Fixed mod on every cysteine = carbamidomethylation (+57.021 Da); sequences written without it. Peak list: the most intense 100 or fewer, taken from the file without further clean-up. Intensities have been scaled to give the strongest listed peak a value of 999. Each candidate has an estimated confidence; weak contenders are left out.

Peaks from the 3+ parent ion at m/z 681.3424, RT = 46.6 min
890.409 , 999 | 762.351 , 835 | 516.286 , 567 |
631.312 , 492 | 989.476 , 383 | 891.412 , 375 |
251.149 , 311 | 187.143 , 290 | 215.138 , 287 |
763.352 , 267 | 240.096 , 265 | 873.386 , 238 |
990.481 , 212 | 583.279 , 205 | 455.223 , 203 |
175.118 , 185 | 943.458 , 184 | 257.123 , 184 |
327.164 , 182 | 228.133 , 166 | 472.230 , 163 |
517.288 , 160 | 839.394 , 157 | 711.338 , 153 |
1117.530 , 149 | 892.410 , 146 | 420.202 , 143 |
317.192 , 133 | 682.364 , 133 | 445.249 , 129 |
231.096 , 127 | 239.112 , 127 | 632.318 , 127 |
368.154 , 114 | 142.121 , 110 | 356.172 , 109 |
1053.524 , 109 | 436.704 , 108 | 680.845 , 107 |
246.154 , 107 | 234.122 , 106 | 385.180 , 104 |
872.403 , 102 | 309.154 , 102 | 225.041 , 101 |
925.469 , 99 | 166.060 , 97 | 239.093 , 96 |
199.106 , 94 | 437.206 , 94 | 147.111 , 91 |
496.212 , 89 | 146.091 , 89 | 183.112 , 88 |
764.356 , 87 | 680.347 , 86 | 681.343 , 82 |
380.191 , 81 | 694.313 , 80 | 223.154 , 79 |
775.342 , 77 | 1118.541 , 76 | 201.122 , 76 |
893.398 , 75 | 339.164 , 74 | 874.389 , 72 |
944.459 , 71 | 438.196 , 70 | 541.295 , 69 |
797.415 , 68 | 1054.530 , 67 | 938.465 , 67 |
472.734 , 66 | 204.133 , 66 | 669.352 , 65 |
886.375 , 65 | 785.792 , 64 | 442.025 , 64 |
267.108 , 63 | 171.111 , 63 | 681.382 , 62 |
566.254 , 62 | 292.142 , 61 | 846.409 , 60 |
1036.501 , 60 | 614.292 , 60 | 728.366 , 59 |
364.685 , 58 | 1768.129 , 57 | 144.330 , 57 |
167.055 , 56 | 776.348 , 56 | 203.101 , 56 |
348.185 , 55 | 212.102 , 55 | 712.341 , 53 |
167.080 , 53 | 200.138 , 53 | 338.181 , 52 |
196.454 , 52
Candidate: ITPTQQQQQVQMDAQAAR (almost certain, 99%)
Theoretical neutral mass: 2041.0011 Da
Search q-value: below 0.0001
From protein: Toll interacting protein (TOLLIP, A0A671UBH9)
Protein positions: 24-41
Precursor neutral mass: 2041.005 Da
Fragment matches: 171.111 -> TP-CO internal | 175.118 -> y1 | 187.143 -> a2 | 199.106 -> TP internal | 200.138 -> QV-CO internal | 215.138 -> b2 | 228.133 -> QV internal | 246.154 -> y2 | 257.123 -> QQ internal | 309.154 -> PTQ-H2O internal | 317.192 -> y3 | 327.164 -> PTQ internal | 385.180 -> QQQ internal | 436.704 -> y8-H2O^2 | 437.206 -> y8-H2O^2 13C | 445.249 -> y4 | 455.223 -> PTQQ internal | 516.286 -> y5 | 517.288 -> y5 13C | 541.295 -> b5 | 583.279 -> PTQQQ internal | 631.312 -> y6 | 632.318 -> y6 13C | 669.352 -> b6 | 711.338 -> PTQQQQ internal | 712.341 -> PTQQQQ internal 13C | 762.351 -> y7 | 763.352 -> y7 13C | 764.356 -> y7 13C2 | 797.415 -> b7 | 872.403 -> y8-H2O | 873.386 -> y8-NH3 | 874.389 -> y8-NH3 13C | 890.409 -> y8 | 891.412 -> y8 13C | 892.410 -> y8 13C2 | 925.469 -> b8 | 989.476 -> y9 | 990.481 -> y9 13C | 1036.501 -> b9-NH3 | 1053.524 -> b9 | 1054.530 -> b9 13C | 1117.530 -> y10 | 1118.541 -> y10 13C

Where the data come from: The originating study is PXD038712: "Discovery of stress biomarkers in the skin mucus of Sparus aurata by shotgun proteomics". Sample: Sparus aurata. Sample conditions: material: skin mucus; treatment: hypoxia. The digestion used trypsin. Instrument for these spectra: Q Exactive.